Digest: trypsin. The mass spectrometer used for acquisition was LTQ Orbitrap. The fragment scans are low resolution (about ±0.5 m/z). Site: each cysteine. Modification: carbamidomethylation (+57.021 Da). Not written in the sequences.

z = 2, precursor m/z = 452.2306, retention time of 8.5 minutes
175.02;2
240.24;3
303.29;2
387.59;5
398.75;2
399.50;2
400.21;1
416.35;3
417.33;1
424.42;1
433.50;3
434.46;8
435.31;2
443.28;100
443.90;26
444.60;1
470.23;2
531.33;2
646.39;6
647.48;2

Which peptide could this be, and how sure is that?
EKDDIQR 0.99

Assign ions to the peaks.
240.24: b2-H2O+, 416.35: y3+, 443.28: p-H2O++, 470.23: b4-H2O+, 531.33: y4+, 646.39: y5+, 647.48: y5+ 13C

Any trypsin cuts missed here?
No cut occurred after K2, so the count is 1.